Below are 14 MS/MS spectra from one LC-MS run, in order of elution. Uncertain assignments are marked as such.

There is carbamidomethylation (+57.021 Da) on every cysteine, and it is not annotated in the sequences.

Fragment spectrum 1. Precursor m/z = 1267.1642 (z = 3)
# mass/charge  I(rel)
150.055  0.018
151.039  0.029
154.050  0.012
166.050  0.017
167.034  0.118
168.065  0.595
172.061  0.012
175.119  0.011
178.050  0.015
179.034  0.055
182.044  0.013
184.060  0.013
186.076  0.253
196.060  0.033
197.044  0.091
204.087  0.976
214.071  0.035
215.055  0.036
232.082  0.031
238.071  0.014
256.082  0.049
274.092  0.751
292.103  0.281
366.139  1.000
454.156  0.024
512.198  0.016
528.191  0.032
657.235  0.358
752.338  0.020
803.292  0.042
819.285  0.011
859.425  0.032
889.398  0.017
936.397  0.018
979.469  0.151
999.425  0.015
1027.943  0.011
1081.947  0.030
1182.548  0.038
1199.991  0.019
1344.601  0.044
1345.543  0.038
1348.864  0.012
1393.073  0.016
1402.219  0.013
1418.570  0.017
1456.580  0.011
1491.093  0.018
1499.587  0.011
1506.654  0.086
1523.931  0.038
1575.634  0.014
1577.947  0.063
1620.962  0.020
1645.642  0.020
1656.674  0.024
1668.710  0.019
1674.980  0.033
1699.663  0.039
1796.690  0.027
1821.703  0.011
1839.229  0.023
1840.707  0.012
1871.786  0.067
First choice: not identified
Observed mass: 3798.471 Da

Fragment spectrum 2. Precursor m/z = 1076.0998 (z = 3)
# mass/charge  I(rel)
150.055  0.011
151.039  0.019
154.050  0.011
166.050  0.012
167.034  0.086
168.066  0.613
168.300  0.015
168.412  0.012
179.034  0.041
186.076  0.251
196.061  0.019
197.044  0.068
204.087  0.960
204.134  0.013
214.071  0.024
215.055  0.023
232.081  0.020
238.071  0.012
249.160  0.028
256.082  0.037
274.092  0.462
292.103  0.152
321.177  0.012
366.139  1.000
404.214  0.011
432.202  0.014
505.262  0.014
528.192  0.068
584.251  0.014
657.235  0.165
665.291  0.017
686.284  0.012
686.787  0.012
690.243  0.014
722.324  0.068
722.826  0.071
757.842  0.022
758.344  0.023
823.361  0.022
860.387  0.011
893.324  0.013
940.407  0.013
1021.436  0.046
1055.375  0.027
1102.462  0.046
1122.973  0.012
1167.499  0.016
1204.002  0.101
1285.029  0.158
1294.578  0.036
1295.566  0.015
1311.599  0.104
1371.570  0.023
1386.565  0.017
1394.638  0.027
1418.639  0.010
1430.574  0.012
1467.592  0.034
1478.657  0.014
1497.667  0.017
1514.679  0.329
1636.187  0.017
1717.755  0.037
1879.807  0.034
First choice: FLNN[Glycan:HexNAc4Hex5NeuAc1]GTCTAEGK via the M+1 peak
Confidence: 90%
Next best: none
Elemental formula: C127H205N21O73S
Monoisotopic mass: 3224.2695 Da
Observed mass: 3225.278 Da (M+1 peak)
Residues the ladder does not order: F1-N4, G5-T6, A9-E10, G11-K12
Explained peaks: 366.14 is ox HexHexNAc | 204.09 is ox HexNAc | 168.07 is ox HexNAc-2H2O | 274.09 is ox NeuAc-H2O | 1514.68 is Y1 | 186.08 is ox HexNAc-H2O | 657.24 is ox HexHexNAcNeuAc | 292.10 is ox NeuAc | 1311.60 is Y0 | 528.19 is ox Hex2HexNAc | 1102.46 is Y5++ | 1021.44 is Y4++ | 1717.76 is Y2 | 1879.81 is Y3 | 758.34 is Y1++ 13C | 823.36 is y8 | 757.84 is Y1++ | 665.29 is y6 | 505.26 is y5 | 940.41 is Y3++ | 204.13 is y2 | 404.21 is y4

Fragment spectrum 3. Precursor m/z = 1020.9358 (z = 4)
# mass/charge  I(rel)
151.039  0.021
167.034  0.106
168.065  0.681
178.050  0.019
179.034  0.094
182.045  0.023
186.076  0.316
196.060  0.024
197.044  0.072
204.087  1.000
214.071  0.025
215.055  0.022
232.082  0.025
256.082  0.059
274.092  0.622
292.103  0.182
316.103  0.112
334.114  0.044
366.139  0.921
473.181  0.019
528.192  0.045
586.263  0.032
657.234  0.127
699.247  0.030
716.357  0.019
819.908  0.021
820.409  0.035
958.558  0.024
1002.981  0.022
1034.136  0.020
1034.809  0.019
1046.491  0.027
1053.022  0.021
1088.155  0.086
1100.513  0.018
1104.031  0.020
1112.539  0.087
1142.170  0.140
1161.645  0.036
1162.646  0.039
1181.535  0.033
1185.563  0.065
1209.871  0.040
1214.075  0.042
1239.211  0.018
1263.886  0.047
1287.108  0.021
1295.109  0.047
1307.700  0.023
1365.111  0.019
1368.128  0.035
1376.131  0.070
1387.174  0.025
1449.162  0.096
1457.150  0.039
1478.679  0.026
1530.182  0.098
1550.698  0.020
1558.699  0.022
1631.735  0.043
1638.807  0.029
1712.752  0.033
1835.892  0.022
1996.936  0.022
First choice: unidentified
Observed mass: 4079.714 Da

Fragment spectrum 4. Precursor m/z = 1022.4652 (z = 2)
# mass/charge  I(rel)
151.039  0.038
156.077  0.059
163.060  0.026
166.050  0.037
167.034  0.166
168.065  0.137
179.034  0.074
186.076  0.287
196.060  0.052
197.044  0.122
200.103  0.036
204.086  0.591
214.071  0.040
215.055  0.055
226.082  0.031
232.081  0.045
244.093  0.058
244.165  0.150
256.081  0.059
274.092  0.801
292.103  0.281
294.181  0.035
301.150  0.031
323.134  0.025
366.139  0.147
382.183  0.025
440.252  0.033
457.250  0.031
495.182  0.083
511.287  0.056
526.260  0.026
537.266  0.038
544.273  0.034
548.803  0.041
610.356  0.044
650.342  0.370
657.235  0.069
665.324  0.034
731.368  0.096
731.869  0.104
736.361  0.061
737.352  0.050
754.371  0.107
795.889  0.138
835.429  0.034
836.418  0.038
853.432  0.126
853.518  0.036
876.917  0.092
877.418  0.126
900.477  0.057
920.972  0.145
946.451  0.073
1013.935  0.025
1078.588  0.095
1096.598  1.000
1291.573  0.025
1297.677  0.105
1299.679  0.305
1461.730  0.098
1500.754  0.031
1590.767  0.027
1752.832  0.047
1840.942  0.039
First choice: no confident match
Observed mass: 2042.916 Da

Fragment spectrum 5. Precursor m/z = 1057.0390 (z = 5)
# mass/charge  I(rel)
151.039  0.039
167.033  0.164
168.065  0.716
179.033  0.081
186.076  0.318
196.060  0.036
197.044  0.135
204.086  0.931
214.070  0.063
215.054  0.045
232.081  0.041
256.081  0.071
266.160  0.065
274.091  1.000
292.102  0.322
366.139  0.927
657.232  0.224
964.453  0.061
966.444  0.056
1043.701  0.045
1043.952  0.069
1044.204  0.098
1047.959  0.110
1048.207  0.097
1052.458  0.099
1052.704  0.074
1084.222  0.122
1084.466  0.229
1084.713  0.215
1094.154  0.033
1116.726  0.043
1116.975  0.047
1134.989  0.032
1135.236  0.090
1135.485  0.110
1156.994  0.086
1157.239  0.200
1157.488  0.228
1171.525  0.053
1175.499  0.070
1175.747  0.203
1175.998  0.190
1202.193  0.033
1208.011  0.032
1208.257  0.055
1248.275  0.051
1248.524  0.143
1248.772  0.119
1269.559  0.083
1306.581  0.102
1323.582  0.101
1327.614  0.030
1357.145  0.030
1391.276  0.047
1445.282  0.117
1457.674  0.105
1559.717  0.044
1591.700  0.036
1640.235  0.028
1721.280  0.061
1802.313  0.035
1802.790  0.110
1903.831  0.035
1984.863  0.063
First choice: unassigned
Observed mass: 5280.159 Da

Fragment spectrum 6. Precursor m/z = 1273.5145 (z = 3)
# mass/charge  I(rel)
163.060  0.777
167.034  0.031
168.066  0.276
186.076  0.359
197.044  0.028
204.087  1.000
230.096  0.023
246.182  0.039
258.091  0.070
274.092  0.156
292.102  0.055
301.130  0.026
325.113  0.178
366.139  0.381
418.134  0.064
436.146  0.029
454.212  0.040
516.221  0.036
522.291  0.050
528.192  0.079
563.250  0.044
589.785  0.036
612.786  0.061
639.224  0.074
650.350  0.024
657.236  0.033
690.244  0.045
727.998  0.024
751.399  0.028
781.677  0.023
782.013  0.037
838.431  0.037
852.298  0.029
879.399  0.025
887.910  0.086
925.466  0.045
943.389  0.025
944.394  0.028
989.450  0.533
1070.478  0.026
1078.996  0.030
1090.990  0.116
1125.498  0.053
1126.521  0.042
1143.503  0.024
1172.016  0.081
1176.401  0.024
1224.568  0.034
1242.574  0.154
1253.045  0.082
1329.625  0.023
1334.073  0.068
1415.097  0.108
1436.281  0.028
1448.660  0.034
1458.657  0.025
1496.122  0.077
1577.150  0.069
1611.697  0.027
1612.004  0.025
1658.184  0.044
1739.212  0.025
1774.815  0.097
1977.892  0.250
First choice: FSDGLESN[Glycan:HexNAc4Hex4NeuAc2]SSTQFEVK via the M+1 peak
Confidence: 90%
Next best: none
Elemental formula: C154H241N25O86
Monoisotopic mass: 3816.5253 Da
Observed mass: 3817.522 Da (M+1 peak)
Residues the ladder does not order: F1-N8, F13-E14, V15-K16
Explained peaks: 204.09 is ox HexNAc | 989.45 is Y1++ | 366.14 is ox HexHexNAc | 186.08 is ox HexNAc-H2O | 168.07 is ox HexNAc-2H2O | 1977.89 is Y1 | 274.09 is ox NeuAc-H2O | 1090.99 is Y2++ | 1774.82 is Y0 | 887.91 is Y0++ | 1253.05 is Y4++ | 1172.02 is Y3++ | 528.19 is ox Hex2HexNAc | 1334.07 is Y5++ | 292.10 is ox NeuAc | 522.29 is y4 | 925.47 is y8 | 246.18 is y2 | 782.01 is Y3+++ 13C | 838.43 is y7 | 657.24 is ox HexHexNAcNeuAc | 751.40 is y6 | 1611.70 is b15-NH3 | 650.35 is y5 | 781.68 is Y3+++

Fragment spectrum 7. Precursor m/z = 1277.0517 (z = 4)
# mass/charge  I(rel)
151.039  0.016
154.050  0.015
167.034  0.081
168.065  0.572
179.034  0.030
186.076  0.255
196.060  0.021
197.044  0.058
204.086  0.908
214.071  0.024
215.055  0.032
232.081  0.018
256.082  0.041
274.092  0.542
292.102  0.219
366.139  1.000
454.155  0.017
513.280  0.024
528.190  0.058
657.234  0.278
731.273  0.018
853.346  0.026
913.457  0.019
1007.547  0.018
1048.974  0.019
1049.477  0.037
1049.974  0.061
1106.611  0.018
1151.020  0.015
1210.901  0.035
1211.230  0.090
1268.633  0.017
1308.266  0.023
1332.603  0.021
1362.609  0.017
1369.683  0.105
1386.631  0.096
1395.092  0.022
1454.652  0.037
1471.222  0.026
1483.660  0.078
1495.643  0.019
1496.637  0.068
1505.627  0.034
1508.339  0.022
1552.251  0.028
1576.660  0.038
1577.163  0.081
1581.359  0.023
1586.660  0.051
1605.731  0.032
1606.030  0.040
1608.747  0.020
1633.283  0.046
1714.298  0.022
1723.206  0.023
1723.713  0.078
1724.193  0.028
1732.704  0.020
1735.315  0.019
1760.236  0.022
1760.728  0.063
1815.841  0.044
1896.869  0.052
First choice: unassigned
Observed mass: 5104.178 Da

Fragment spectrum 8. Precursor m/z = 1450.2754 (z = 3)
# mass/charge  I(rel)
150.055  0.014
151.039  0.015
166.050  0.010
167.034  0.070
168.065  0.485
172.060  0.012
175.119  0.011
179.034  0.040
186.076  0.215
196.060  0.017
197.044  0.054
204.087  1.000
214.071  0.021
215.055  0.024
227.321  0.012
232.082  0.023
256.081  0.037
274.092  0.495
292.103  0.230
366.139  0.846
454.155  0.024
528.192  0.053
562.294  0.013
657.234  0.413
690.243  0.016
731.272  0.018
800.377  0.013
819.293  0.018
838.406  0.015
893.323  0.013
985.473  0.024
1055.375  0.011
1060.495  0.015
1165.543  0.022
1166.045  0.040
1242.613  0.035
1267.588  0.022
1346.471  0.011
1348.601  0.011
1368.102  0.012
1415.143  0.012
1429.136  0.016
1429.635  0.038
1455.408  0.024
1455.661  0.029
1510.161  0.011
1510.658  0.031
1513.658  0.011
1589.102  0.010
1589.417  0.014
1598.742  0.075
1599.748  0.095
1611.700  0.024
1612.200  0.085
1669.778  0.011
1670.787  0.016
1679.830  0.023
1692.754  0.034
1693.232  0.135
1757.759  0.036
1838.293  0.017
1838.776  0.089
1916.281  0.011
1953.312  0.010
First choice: ENLTAPGSDSAVFFEQGTTR with an N-glycan of about 2222 Da, composition not settled
Confidence: 90%
Next best: none
Observed mass: 4347.804 Da
Explained peaks: 204.09 is ox HexNAc | 366.14 is ox HexHexNAc | 274.09 is ox NeuAc-H2O | 168.07 is ox HexNAc-2H2O | 657.23 is ox HexHexNAcNeuAc | 292.10 is ox NeuAc | 186.08 is ox HexNAc-H2O | 1599.75 is y15 13C | 1598.74 is y15 | 528.19 is ox Hex2HexNAc | 1166.05 is Y1++ 13C | 1429.64 is Y4++ 13C | 1242.61 is y11 | 1510.66 is Y5++ 13C | 985.47 is y8 | 1165.54 is Y1++ | 1670.79 is y16 13C | 1429.14 is Y4++ | 838.41 is y7 | 562.29 is y5 | 1669.78 is y16 | 1510.16 is Y5++ | 175.12 is y1

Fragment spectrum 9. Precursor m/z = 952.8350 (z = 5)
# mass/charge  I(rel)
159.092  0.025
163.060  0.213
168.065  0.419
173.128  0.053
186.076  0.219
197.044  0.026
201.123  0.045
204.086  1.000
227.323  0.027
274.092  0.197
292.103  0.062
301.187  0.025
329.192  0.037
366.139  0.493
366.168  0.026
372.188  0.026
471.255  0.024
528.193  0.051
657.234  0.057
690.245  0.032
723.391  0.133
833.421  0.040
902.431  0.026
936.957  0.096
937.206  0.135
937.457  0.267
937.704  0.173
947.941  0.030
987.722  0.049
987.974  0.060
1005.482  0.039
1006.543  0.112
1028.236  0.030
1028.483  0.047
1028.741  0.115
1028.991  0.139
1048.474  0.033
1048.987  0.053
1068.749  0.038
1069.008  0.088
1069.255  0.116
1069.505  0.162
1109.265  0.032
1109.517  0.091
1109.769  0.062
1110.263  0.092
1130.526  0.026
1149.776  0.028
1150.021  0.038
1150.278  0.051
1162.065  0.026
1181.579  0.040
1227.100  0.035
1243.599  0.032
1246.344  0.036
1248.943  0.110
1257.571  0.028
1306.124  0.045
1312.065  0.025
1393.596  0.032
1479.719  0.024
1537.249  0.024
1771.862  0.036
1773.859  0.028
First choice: SLGNVNFTVSAEALESQELCGTEVPSVPEHGRK with an N-glycan of about 1216 Da, composition not settled, taking the precursor as the M+2 isotope peak
Confidence: 90%
Next best: none
Observed mass: 4759.139 Da
Explained peaks: 204.09 is ox HexNAc | 366.14 is ox HexHexNAc | 168.07 is ox HexNAc-2H2O | 937.46 is y26+++ | 186.08 is ox HexNAc-H2O | 1069.51 is Y4++++ 13C3 | 1028.99 is Y3++++ 13C3 | 937.21 is Y1++++ 13C | 723.39 is y6 | 1069.26 is Y4++++ 13C2 | 1028.74 is Y3++++ 13C2 | 1006.54 is y9 | 1248.94 is Y1+++ | 936.96 is Y1++++ | 1109.52 is Y5++++ 13C | 1069.01 is Y4++++ 13C | 1109.77 is Y5++++ 13C2 | 987.97 is Y2++++ 13C | 173.13 is a2 | 528.19 is ox Hex2HexNAc | 987.72 is Y2++++ | 1028.48 is Y3++++ 13C | 201.12 is b2 | 833.42 is b8 | 1005.48 is y18++ | 1068.75 is Y4++++ | 1109.27 is Y5++++ | 1028.24 is Y3++++ | 372.19 is b4 | 1162.07 is y21++ | 471.26 is b5

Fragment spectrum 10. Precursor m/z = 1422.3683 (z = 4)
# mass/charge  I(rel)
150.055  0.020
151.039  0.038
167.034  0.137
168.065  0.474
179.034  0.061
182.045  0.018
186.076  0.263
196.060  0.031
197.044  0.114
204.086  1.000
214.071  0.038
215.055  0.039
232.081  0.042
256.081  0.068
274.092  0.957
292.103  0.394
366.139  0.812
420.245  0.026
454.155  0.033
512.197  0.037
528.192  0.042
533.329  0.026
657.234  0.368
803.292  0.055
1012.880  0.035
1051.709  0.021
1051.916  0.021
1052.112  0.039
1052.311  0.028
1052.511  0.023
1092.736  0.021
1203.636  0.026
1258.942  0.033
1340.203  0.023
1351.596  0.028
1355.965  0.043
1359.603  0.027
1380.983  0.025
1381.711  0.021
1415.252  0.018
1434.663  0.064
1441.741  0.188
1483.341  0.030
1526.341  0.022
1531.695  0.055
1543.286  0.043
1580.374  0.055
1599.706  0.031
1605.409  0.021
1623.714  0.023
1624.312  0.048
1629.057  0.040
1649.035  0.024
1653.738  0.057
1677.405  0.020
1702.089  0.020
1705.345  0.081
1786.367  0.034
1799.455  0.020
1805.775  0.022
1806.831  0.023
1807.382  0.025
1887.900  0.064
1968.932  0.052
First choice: no reliable match
Observed mass: 5685.444 Da

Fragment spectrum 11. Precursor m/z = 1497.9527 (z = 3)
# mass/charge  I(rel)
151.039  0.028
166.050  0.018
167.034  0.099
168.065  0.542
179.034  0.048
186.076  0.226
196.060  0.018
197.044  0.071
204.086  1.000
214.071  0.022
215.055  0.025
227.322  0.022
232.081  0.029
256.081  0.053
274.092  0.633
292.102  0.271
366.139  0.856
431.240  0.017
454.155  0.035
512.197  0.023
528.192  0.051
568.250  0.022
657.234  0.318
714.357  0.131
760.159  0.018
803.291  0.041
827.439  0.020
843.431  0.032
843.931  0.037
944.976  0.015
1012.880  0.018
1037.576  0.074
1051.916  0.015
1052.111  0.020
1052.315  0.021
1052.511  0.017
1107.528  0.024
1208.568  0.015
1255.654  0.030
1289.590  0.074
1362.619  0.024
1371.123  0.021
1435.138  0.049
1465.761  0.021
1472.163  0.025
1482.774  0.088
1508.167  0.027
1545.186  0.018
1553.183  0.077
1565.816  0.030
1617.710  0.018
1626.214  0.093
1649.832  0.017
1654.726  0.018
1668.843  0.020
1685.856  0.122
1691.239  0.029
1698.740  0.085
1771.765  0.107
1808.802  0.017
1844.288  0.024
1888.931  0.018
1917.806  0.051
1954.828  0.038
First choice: N[Glycan:HexNAc5Hex6Fuc1NeuAc3]LSMPLLPADFHK via the M+2 peak
Confidence: 90%
Next best: none
Elemental formula: C183H293N25O101S
Monoisotopic mass: 4488.8280 Da
Observed mass: 4490.836 Da (M+2 peak)
Residues the ladder does not order: N1-L2, S3-M4, P5-L6, P8-D10, F11-K13
Explained peaks: 204.09 is ox HexNAc | 366.14 is ox HexHexNAc | 274.09 is ox NeuAc-H2O | 168.07 is ox HexNAc-2H2O | 657.23 is ox HexHexNAcNeuAc | 292.10 is ox NeuAc | 186.08 is ox HexNAc-H2O | 714.36 is y6 | 1685.86 is Y1 | 1482.77 is Y0 | 1037.58 is y9 | 528.19 is ox Hex2HexNAc | 843.93 is Y1++ 13C | 843.43 is Y1++ | 1255.65 is y11 | 512.20 is ox HexHexNAcFuc | 568.25 is internal PADFH | 827.44 is y7 | 1888.93 is Y2 | 431.24 is y3 | 944.98 is Y2++

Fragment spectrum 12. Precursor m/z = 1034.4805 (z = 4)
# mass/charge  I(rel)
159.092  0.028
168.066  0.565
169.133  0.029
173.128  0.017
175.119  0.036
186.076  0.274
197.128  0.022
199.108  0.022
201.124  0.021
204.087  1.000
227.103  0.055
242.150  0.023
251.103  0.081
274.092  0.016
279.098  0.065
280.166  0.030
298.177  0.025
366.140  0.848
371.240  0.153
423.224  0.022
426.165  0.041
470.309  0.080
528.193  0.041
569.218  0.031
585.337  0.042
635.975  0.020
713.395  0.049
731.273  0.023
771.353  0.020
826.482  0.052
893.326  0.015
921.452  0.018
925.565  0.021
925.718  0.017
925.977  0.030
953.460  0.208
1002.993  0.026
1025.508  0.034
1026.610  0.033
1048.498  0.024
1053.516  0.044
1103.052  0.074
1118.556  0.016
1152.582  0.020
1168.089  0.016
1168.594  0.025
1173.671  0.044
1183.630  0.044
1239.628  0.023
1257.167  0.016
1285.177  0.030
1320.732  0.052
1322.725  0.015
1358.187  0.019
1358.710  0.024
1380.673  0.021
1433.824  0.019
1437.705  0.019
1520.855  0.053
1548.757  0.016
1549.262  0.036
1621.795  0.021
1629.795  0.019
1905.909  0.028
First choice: VSNQTLSLFFTVLQDVPVR with an N-glycan of about 1972 Da, composition not settled
Confidence: 90%
Next best: none
Observed mass: 4133.893 Da
Explained peaks: 204.09 is ox HexNAc | 366.14 is ox HexHexNAc | 168.07 is ox HexNAc-2H2O | 186.08 is ox HexNAc-H2O | 371.24 is y3 | 470.31 is y4 | 1520.86 is y13 | 826.48 is y7 | 1320.73 is y11 | 713.40 is y6 | 1173.67 is y10 | 1183.63 is Y1++ | 585.34 is y5 | 528.19 is ox Hex2HexNAc | 175.12 is y1 | 1026.61 is y9 | 1285.18 is Y2++ | 169.13 is internal VP-CO | 242.15 is internal LQ | 197.13 is internal VP | 201.12 is internal LS | 1433.82 is y12 | 1358.19 is Y2+Fuc++ | 173.13 is internal LS-CO

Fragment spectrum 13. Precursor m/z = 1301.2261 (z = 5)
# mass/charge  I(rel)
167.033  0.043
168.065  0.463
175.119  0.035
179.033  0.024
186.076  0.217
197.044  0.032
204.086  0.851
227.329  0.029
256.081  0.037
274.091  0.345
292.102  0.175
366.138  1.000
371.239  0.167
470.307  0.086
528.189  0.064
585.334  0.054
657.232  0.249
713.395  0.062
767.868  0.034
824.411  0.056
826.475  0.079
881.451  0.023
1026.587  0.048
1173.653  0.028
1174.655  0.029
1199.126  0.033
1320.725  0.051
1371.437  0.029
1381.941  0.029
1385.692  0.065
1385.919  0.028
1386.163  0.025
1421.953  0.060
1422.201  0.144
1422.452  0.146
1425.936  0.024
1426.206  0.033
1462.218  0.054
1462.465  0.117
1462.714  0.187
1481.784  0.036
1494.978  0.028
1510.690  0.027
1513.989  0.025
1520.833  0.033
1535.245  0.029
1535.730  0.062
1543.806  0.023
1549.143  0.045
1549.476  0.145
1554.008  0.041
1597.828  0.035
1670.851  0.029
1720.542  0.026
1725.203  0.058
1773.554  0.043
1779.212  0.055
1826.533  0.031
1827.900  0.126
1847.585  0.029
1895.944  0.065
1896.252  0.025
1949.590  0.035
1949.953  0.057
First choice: SNHVSRTEVSSNHVLIYLDKVSN[Glycan:HexNAc4Hex5Fuc1NeuAc1]QTLSLFFTVLQDVPVR
Confidence: 90%
Next best: none
Elemental formula: C277H446N60O118
Monoisotopic mass: 6501.0743 Da
Observed mass: 6501.094 Da
Residues the ladder does not order: S1-V14, I16-L26, S27-L28, T31-V32, P37-V38
Explained peaks: 366.14 is ox HexHexNAc | 204.09 is ox HexNAc | 168.07 is ox HexNAc-2H2O | 274.09 is ox NeuAc-H2O | 657.23 is ox HexHexNAcNeuAc | 186.08 is ox HexNAc-H2O | 292.10 is ox NeuAc | 371.24 is y3 | 1549.48 is Y1+++ 13C | 470.31 is y4 | 826.48 is y7 | 528.19 is ox Hex2HexNAc | 713.40 is y6 | 824.41 is b15++ | 585.33 is y5 | 1320.73 is y11 | 1026.59 is y9 | 1549.14 is Y1+++ | 1597.83 is Y1+Fuc+++ | 175.12 is y1 | 767.87 is b14++ | 1520.83 is y13 | 1174.66 is y10 13C | 1670.85 is Y3+++ | 1173.65 is y10

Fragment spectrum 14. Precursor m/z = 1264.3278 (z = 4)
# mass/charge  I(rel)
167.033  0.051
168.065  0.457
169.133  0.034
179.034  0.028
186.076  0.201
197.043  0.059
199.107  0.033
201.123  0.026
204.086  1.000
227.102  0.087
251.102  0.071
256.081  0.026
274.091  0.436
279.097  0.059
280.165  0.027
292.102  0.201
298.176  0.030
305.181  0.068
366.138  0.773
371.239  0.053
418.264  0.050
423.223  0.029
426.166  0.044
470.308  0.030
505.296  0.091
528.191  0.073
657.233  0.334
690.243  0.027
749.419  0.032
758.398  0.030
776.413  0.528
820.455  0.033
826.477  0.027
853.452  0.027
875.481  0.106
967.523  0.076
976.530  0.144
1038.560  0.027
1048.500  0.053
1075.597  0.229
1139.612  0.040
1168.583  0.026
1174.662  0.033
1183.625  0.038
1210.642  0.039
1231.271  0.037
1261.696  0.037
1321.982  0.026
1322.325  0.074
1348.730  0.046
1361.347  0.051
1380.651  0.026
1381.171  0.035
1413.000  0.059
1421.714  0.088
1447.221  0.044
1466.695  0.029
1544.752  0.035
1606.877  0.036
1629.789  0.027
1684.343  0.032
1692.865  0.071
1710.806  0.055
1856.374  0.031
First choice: no confident match
Observed mass: 5053.282 Da

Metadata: Proteolysis was carried out with trypsin. The fragmentation method was HCD.